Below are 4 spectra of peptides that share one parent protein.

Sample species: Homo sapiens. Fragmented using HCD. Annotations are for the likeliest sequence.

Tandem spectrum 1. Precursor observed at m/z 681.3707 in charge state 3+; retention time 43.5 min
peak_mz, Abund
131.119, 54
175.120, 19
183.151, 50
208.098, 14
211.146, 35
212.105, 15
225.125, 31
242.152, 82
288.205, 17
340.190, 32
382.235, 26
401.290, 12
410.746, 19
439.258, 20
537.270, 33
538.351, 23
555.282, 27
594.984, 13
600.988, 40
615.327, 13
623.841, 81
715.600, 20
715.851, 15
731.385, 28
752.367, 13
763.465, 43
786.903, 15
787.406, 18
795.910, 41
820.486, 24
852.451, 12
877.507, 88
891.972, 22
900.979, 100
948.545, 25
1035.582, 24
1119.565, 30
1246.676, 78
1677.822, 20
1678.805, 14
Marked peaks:
* 175.120 = y1 +R
* 288.205 = y2 +L
* 401.290 = y3 +I
* 538.351 = y4 +H
* 763.465 = y7 +PGA
* 382.235 = y7 2+
* 820.486 = y8 +G
* 410.746 = y8 2+
* 877.507 = y9 +G
* 439.258 = y9 2+
* 948.545 = y10 +A
* 1035.582 = y11 +S
* 1246.676 = y13 +PN
* 623.841 = y13 2+
* 731.385 = y16 2+ +GGT
* 795.910 = y17 2+ +E
* 852.451 = y18 2+ +L
* 900.979 = y19 2+ +P
* 600.988 = y19 3+
* 242.152 = b2 +LQ
* 615.327 = y13-NH3 2+
* 786.903 = y17-H2O 2+
* 891.972 = y19-H2O 2+
* 225.125 = b2-NH3
* 183.151 = internal-PL-CO
* 211.146 = internal-PL
* 212.105 = internal-PN
* 340.190 = internal-PLE
* 555.282 = internal-PLEGGT
* 787.406 = y17-H2O 2+ M+1
Peptide: LQPLEGGTPNSAGGPGAHILR
Confidence in the match: very strong, 99%

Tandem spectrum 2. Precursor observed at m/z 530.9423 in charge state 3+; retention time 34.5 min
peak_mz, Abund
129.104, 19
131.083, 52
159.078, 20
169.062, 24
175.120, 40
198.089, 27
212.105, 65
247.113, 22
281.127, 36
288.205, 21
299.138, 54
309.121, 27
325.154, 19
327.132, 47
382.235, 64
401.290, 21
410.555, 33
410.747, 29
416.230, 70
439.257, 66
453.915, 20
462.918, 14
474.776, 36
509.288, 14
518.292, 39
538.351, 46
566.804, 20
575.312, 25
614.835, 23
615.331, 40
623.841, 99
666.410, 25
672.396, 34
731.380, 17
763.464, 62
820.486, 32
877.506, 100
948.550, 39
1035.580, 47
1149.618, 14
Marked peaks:
* 175.120 = y1 +R
* 288.205 = y2 +L
* 401.290 = y3 +I
* 538.351 = y4 +H
* 666.410 = y6 +GA
* 763.464 = y7 +P
* 382.235 = y7 2+
* 820.486 = y8 +G
* 410.747 = y8 2+
* 877.506 = y9 +G
* 439.257 = y9 2+
* 948.550 = y10 +A
* 474.776 = y10 2+
* 1035.580 = y11 +S
* 518.292 = y11 2+
* 1149.618 = y12 +N
* 575.312 = y12 2+
* 623.841 = y13 2+ +P
* 731.380 = y16 2+ +GGT
* 509.288 = y11-H2O 2+
* 566.804 = y12-NH3 2+
* 614.835 = y13-H2O 2+
* 615.331 = y13-NH3 2+
* 169.062 = b2-H2O
* 327.132 = b4-H2O
* 159.078 = a2
* 212.105 = internal-PN
* 281.127 = internal-PNS-H2O
* 299.138 = internal-PNS
Peptide: EGGTPNSAGGPGAHILR
Confidence in the match: very strong, 99%

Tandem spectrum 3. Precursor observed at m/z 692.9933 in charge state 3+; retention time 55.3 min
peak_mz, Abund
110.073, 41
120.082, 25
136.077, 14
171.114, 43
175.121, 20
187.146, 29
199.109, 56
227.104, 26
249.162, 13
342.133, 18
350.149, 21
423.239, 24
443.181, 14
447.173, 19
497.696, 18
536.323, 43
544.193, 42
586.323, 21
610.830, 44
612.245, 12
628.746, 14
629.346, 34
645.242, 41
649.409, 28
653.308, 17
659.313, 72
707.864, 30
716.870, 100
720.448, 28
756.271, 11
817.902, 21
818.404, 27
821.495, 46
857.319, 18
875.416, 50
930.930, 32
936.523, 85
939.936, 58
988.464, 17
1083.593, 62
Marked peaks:
* 175.121 = y1 +R
* 423.239 = y3 +FT
* 536.323 = y4 +L
* 649.409 = y5 +I
* 720.448 = y6 +A
* 821.495 = y7 +T
* 936.523 = y8 +D
* 1083.593 = y9 +F
* 610.830 = y10 2+ +H
* 716.870 = y12 2+ +PD
* 817.902 = y14 2+ +SD
* 875.416 = y15 2+ +D
* 939.936 = y16 2+ +E
* 988.464 = y17 2+ +P
* 659.313 = y17 3+
* 199.109 = b2 +TP
* 443.181 = b4 +ED
* 645.242 = b6 +SD
* 857.319 = b8 +PD
* 497.696 = b9 2+ +H
* 628.746 = b11 2+ +FD
* 707.864 = y12-H2O 2+
* 930.930 = y16-H2O 2+
* 171.114 = a2
* 227.104 = internal-PE
* 342.133 = internal-PED
* 350.149 = internal-PDH
* 544.193 = internal-PEDSD
* 612.245 = internal-PDHFD
* 110.073 = imm(H)
* 120.082 = imm(F)
* 818.404 = y14 2+ M+1
Peptide: TPEDSDPDHFDTAILFTR
Confidence in the match: very strong, 99%

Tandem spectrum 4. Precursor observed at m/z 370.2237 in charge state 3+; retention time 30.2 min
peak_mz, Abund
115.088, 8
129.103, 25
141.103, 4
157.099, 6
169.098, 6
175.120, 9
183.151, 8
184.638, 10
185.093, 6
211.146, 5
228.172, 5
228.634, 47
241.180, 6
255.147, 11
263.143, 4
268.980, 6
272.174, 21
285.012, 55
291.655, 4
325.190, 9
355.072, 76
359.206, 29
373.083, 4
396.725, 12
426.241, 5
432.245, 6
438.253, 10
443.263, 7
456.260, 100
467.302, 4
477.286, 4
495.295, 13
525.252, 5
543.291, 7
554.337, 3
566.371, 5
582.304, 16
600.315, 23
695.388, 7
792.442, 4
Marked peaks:
* 175.120 = y1 +R
* 272.174 = y2 +P
* 359.206 = y3 +S
* 456.260 = y4 +P
* 228.634 = y4 2+
* 543.291 = y5 +S
* 600.315 = y6 +G
* 228.172 = b2 +VK
* 566.371 = b6
* 255.147 = y2-NH3
* 438.253 = y4-H2O
* 263.143 = y5-H2O 2+
* 582.304 = y6-H2O
* 291.655 = y6-H2O 2+
* 695.388 = y7-H2O
* 792.442 = y8-H2O
* 396.725 = y8-H2O 2+
* 432.245 = y9-H2O 2+
* 211.146 = b2-NH3
* 141.103 = b3-H2O 2+
* 157.099 = internal-SP-CO
* 169.098 = internal-AP
* 185.093 = internal-SP
Peptide: VKAPLGSPSPR
Confidence in the match: very strong, 99%

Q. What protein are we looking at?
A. A disintegrin and metalloproteinase with thrombospondin motifs 4 (ADAMTS4, O75173).

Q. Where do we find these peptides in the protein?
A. LQPLEGGTPNSAGGPGAHILR (162-182), EGGTPNSAGGPGAHILR (166-182), VKAPLGSPSPR (196-206), TPEDSDPDHFDTAILFTR (301-318).

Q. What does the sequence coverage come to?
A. The peptides cover 50 of the 837 residues, i.e. 6%.